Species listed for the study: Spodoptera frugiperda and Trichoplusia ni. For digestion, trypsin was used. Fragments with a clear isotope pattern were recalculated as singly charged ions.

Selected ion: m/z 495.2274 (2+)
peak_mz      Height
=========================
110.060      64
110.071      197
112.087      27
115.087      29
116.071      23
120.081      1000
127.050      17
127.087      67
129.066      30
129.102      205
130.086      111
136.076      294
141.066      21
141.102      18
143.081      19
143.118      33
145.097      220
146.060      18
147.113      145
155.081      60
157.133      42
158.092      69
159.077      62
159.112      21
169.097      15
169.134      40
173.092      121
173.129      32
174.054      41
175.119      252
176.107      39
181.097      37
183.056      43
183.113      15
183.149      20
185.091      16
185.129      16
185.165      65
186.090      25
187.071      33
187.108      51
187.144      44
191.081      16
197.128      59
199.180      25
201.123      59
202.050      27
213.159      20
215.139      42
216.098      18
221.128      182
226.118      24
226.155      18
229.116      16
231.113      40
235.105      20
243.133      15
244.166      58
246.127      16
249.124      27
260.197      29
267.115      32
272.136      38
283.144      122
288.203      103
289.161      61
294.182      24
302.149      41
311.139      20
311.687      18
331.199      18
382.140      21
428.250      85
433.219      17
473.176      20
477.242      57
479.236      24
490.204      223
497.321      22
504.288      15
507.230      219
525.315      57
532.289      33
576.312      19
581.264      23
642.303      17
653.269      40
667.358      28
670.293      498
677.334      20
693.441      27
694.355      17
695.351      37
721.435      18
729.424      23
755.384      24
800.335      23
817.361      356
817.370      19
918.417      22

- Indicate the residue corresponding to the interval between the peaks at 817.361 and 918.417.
  The spacing of 101.056 matches threonine (T), whose residue mass is 101.048.

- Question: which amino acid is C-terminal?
  Arginine, written R.

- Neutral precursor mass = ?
  By the relation M = (m/z − 1.00728) × 2, M is 988.440 Da.

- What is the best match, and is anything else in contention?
  ATFYW[Dioxidation]NR (90%)

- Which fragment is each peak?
  y1 = 175.119, y2 = 289.161, y3 = 507.230, y4 = 670.293, y5 = 817.361, y6 = 918.417, b2 = 173.092, y1-NH3 = 158.092, y2-NH3 = 272.136, y3-NH3 = 490.204, y4-NH3 = 653.269, y5-NH3 = 800.335, b2-H2O = 155.081, b3-H2O = 302.149, a2 = 145.097, TF-CO internal = 221.128, TF-H2O internal = 231.113, TF internal = 249.124, FY-CO internal = 283.144, FY internal = 311.139, YW[Dioxidation] internal = 382.140, R-NH3 immonium = 112.087, F immonium = 120.081, Y immonium = 136.076

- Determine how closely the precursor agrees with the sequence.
  The m/z calculates to 495.2274, so the error is 0.0 ppm.

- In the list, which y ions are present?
  y1, y2, y3, y4, y5 and y6.

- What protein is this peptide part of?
  Eukaryotic translation initiation factor 2A (LOC118262666, A0A9R0CV15, Spodoptera frugiperda), residues 220 to 226; it is shared, with other genes numbering 2.

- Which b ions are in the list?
  b2.